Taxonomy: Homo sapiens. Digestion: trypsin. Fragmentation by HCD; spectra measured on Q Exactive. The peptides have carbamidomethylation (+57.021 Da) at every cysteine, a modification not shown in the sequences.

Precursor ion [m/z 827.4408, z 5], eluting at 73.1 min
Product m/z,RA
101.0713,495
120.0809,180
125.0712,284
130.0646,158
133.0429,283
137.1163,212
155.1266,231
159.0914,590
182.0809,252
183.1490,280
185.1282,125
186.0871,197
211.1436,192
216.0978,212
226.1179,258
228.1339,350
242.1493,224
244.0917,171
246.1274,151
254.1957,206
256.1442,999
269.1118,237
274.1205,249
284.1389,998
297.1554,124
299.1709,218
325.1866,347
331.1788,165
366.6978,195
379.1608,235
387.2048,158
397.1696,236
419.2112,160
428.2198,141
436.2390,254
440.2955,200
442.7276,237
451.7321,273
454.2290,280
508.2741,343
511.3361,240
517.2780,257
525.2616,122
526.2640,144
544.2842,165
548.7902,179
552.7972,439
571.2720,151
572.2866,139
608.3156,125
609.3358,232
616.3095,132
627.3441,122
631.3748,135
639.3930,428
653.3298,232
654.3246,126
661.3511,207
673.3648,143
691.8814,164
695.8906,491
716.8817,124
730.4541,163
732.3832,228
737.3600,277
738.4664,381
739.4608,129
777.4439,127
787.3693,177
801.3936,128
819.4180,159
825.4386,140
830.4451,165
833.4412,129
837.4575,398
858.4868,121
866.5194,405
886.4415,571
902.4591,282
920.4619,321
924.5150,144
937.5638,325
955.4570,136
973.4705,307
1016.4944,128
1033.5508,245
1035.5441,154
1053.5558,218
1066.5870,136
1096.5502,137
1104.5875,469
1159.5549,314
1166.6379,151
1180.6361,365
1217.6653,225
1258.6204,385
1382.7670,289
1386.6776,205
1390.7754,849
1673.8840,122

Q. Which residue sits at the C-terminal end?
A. Lysine (K)

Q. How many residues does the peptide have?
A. The peptide has 39 residues.

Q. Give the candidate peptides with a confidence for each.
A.
- K[+8.0142]GAGNPQASTLALQSNITQCLLGQPWPLNEAQVQASVVK[+8.0142] 0.99

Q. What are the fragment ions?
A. 256.1442 (int(PW-CO)), 284.1389 (int(PW)), 1390.7754 (y13), 159.0914 (immonium W), 101.0713 (immonium Q), 695.8906 (y13 2+), 1104.5875 (b12), 552.7972 (b12 2+), 639.3930 (y6), 866.5194 (y8), 837.4575 (y15 2+), 738.4664 (y7), 1180.6361 (y11), 228.1339 (int(NI)), 325.1866 (int(PLN)), 508.2741 (b11-H2O 2+), 937.5638 (y9), 920.4619 (b10), 133.0429 (immonium C(cam)), 902.4591 (b10-H2O), 183.1490 (int(PL-CO)), 454.2290 (int(PLNE)), 737.3600 (int(PWPLNE)), 451.7321 (b10-H2O 2+), 226.1179 (int(PQ)), 517.2780 (b11 2+), 436.2390 (b5), 274.1205 (int(CL)), 1033.5508 (b11), 511.3361 (y5), 609.3358 (b13 2+), 155.1266 (y1), 732.3832 (b8), 1217.6653 (b13), 242.1493 (int(LQ)), 299.1709 (int(LGQ)), 137.1163 (y1-H2O), 216.0978 (int(QS)), 661.3511 (b7), 254.1957 (y2), 440.2955 (y4), 186.0871 (int(GQ)), 366.6978 (b8 2+), 211.1436 (int(PL)), 244.0917 (int(NE)), 830.4451 (b17 2+), 544.2842 (b12-NH3 2+), 331.1788 (b7 2+), 419.2112 (b5-NH3), 819.4180 (b9), 387.2048 (int(CLL)), 246.1274 (int(CL-CO)), 673.3648 (b14 2+), 1066.5870 (y10), 1016.4944 (b20-NH3 2+), 608.3156 (int(PWPLN)), 185.1282 (int(LA)), 716.8817 (b15 2+), 297.1554 (int(PQA)), 1673.8840 (y15)